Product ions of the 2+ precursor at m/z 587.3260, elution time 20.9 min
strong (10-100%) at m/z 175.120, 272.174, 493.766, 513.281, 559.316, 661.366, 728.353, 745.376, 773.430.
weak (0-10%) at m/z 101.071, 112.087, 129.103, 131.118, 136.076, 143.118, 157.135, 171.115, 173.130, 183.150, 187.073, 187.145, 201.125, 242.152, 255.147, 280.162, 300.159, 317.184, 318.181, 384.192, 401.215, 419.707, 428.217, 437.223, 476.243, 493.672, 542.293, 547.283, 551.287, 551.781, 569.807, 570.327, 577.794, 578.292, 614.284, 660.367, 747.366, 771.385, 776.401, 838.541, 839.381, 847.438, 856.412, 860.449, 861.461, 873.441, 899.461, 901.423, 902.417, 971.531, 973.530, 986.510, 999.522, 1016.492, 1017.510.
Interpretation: GLRADFIPER (very strong)
Mods: none
Chemical formula: C52H84N16O15
Theoretical neutral mass: 1172.6302 Da
Precursor mass error: +6.2 ppm
Explained intensity: 45%
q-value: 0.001
Source protein: uroporphyrinogen-III C-methyltransferase (cobA, A0A4P6HFI2)
Position in protein: 353-362
Residues whose order the peaks leave open: G1-L2, F6-I7, P8-E9
Labelled peaks: imm R-NH3 112.087; a2 143.118; b2 171.115; y1 175.120; internal-AD 187.073; y3-NH3 384.192; y3 401.215; y8-NH3²⁺ 493.766; b5 513.281; y5 661.366; b7 773.430; y6 776.401; y7 847.438; a9 971.531; y8-NH3 986.510; b9 999.522

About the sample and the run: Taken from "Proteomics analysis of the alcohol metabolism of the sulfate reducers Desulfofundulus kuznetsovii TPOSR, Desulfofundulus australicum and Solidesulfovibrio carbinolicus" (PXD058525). Recorded for this sample: material: cells; genotype: wild type; treatment: electron donor: ethanol; dose: 20 mM; medium: sulfate basal medium with cobalt and vitamin B12; time: mid-exponential phase. The protease used was trypsin. Instrument used: Orbitrap Exploris 480. Fragmentation used: HCD.